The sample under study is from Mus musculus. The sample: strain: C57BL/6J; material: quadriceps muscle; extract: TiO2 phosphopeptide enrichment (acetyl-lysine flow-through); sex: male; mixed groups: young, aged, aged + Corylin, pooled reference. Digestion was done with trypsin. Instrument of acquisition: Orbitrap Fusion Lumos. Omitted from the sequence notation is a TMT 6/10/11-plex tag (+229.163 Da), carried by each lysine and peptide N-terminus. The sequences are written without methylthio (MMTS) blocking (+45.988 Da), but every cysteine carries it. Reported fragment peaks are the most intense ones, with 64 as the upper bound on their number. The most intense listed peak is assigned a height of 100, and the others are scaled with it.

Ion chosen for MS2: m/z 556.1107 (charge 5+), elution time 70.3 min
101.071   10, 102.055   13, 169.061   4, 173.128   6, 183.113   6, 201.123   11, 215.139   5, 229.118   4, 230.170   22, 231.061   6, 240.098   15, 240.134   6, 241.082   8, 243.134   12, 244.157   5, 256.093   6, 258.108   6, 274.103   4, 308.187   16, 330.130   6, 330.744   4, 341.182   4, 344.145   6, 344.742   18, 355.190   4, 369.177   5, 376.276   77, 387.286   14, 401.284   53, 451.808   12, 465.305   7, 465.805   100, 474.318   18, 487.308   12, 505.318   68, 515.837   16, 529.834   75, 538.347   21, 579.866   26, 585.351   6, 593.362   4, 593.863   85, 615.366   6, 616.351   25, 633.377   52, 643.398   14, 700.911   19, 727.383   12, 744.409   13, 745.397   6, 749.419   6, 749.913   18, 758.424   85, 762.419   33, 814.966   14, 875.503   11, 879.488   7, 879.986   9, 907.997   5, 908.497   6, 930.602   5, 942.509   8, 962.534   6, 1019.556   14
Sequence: TKLEQQVDDLEGSLEQEK
Posterior probability: 0.99
Modifications: only the fixed ones; Theoretical neutral mass: 2775.5111 Da; Precursor mass error: +2.2 ppm; Matched intensity: 86%; Cleavages seen: 16 of 17; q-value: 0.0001
Fragment assignments:
ion	m/z
y1	376.28
y2	505.32
y3	633.38
y4	762.42
y5	875.50
y6	962.53
y7	1019.56
b2 2+	344.74
b3 2+	401.28
b4	930.60
b4 2+	465.81
b5 2+	529.83
b6 2+	593.86
b7 2+	643.40
b8 2+	700.91
b9 2+	758.42
b10 2+	814.97
b11 2+	879.49
b12 2+	908.00
y2-H2O	487.31
y2-H2O 2+	244.16
y3-H2O	615.37
y3-NH3	616.35
y3-H2O 2+	308.19
y4-H2O	744.41
y4-NH3	745.40
b6-NH3 2+	585.35
b9-H2O 2+	749.42
b9-NH3 2+	749.91
b13-H2O 2+	942.51
int SL-CO	173.13
int SL-H2O	183.11
int SL	201.12
int LE-CO	215.14
int DL	229.12
int DD	231.06
int EQ-H2O	240.10
int LE	243.13
int EGS-H2O	256.09
int EQ	258.11
int EGS	274.10
int VDD	330.13
int DDL	344.15
Imm-Q	101.07
Imm-E	102.06
cleaved tag	230.17
b11 2+ M+1	879.99
b12 2+ M+1	908.50